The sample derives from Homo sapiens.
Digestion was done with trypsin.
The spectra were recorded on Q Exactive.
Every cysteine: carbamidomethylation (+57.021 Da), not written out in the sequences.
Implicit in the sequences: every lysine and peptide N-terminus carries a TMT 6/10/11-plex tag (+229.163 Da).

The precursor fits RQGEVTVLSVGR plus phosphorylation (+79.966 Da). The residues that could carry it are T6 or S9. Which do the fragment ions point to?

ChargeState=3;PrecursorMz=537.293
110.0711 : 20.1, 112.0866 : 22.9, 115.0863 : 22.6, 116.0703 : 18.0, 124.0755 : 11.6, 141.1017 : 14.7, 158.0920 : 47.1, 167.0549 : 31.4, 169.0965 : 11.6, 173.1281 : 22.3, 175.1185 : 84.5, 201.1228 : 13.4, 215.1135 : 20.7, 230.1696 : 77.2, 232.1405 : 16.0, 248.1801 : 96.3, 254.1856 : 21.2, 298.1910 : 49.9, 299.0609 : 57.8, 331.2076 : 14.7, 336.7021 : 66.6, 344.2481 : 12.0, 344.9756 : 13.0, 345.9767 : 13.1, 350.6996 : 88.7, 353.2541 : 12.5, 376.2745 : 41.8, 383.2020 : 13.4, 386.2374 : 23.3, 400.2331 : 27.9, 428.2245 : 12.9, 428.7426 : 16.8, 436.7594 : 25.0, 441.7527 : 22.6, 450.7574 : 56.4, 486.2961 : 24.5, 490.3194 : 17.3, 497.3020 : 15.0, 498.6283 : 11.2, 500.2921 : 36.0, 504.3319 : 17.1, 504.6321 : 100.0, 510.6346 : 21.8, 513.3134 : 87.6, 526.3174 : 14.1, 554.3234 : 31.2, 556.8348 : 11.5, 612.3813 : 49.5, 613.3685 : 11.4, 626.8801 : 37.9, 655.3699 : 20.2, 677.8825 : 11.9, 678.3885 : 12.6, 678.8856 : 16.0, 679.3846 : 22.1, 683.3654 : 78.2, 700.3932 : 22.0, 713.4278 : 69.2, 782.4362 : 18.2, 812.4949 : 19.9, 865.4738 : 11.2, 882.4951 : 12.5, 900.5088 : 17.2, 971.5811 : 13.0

Localization to S9 is in line with b6^2 at 450.7574, b7^2 at 500.2921 and b6 at 900.5088; localization to T6 is not. RQGEVTVLS[+79.9663]VGR, modified at S9.

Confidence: very high
Peak labels: 504.6321 [precursor-H3PO4^3], 350.6996 [b4^2], 513.3134 [y5-H3PO4], 175.1185 [y1], 683.3654 [b4-NH3], 230.1696 [whole tag], 713.4278 [y7-H3PO4], 450.7574 [b6^2], 612.3813 [y6-H3PO4], 158.0920 [y1-NH3], 500.2921 [b7^2], 554.3234 [b3-NH3], 400.2331 [b5^2], 112.0866 [imm R-NH3], 441.7527 [b6-H2O^2], 173.1281 [internal VT-CO], 700.3932 [b4], 215.1135 [y2-NH3], 812.4949 [y8-H3PO4], 782.4362 [b5-NH3], 900.5088 [b6], 232.1405 [y2], 497.3020 [b2-NH3], 331.2076 [y3], 201.1228 [internal VT], 882.4951 [b6-H2O], 556.8348 [b8^2]